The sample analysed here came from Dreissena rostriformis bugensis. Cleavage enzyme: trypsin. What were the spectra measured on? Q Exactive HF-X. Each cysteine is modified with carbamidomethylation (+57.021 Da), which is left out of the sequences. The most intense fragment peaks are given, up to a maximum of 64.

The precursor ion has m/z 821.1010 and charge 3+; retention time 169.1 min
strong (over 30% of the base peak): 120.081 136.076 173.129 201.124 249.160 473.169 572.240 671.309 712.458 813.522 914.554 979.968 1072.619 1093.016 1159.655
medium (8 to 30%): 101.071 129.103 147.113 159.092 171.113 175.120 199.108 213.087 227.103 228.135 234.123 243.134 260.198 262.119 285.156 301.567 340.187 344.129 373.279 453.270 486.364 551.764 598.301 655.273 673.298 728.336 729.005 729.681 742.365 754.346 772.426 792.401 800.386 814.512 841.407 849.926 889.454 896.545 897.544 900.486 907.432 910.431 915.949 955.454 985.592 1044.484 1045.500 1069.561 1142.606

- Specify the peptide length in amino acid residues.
  23 residues in total.

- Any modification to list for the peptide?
  No, none to report.

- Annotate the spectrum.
  m/z 120.081: immonium F
m/z 129.103: y1-H2O
m/z 147.113: y1
m/z 171.113: int(GL)
m/z 173.129: a2
m/z 199.108: int(TP)
m/z 201.124: b2
m/z 213.087: int(PD)
m/z 227.103: int(PE)
m/z 228.135: int(LN)
m/z 234.123: int(NF-CO)
m/z 243.134: int(EL)
m/z 260.198: y2
m/z 262.119: int(NF)
m/z 285.156: int(GLN)
m/z 340.187: int(PEL)
m/z 344.129: int(PDM)
m/z 373.279: y3
m/z 453.270: int(PELL)
m/z 473.169: int(PDME)
m/z 486.364: y4
m/z 572.240: int(PDMEV)
m/z 655.273: b6-H2O
m/z 671.309: int(PDMEVV)
m/z 673.298: b6
m/z 712.458: y6
m/z 754.346: b7-H2O
m/z 813.522: y7
m/z 896.545: y8-H2O
m/z 897.544: y8-NH3
m/z 910.431: b9-H2O
m/z 914.554: y8
m/z 985.592: y9
m/z 1072.619: y10
m/z 1159.655: y11

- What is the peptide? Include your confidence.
  SLPDMEVVGLNFSSATTPELLLK
Probability correct: 0.99

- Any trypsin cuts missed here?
  No site was missed.